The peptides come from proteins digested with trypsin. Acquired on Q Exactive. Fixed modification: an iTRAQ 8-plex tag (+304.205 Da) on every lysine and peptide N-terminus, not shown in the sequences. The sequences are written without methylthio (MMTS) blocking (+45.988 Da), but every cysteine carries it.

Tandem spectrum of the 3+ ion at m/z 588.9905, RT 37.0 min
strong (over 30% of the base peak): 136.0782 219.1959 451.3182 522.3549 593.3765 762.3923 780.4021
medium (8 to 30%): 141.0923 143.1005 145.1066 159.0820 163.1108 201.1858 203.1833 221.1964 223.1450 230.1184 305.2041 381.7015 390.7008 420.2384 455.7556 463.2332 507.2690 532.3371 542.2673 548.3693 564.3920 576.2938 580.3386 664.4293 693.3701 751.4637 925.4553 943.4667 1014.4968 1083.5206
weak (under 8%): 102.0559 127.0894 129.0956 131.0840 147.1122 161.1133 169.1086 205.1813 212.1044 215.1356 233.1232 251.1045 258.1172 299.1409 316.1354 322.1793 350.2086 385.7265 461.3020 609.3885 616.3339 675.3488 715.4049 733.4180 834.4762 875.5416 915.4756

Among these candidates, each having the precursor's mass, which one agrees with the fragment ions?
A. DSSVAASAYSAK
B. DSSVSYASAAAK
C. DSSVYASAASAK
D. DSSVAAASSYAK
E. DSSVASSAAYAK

B, i.e. DSSVSYASAAAK. Match counts for b and y ions: 6 for A, 10 for B, 8 for C, 5 for D and 5 for E.

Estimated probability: 0.99
Ion assignments: int. SY = 251.1045; b(1) = 420.2384; y(1) = 451.3182; b(2) = 507.2690; y(2) = 522.3549; b(3)-H2O = 576.2938; y(4) = 664.4293; b(4) = 693.3701; y(5) = 751.4637; b(5)-H2O = 762.3923; b(5) = 780.4021; a(6) = 915.4756; b(6)-H2O = 925.4553; b(6) = 943.4667; b(7) = 1014.4968; b(8)-H2O = 1083.5206